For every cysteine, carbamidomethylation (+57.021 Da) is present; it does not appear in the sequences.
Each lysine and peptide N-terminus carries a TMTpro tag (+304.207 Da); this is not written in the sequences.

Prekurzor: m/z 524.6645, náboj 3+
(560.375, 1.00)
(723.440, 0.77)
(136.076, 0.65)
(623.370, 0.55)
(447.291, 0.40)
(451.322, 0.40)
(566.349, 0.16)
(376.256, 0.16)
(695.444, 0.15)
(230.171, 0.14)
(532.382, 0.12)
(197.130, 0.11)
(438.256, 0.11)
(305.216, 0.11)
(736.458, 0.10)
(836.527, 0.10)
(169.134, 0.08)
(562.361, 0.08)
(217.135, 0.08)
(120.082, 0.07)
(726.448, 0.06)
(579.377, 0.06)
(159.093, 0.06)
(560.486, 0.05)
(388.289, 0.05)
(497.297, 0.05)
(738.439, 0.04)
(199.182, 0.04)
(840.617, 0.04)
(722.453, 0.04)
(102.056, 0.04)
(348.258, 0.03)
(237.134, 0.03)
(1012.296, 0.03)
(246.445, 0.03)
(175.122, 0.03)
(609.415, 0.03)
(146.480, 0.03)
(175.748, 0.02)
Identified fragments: 560.375 -> b3+, 723.440 -> b4+, 136.076 -> imm(Y), 623.370 -> y3+, 447.291 -> b2+, 451.322 -> y1+, 566.349 -> y2+, 376.256 -> b1+, 695.444 -> a4+, 532.382 -> a3+, 305.216 -> whole tag, 736.458 -> y4+, 836.527 -> b5+, 348.258 -> a1+
ID: AALYIIGDK
Confidence: confident
PTMs: only the fixed ones; Elemental formula: C61[13C]14H124N12[15N]4O19; Share of listed intensity explained: 77%; Taxon: Mus musculus; Neutral mass: 1570.972 Da

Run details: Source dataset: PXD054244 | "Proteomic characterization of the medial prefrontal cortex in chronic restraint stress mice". Species of origin: Mus musculus. Sample conditions: material: medial prefrontal cortex. The proteins underwent trypsin digestion. Acquired on Orbitrap Fusion Lumos.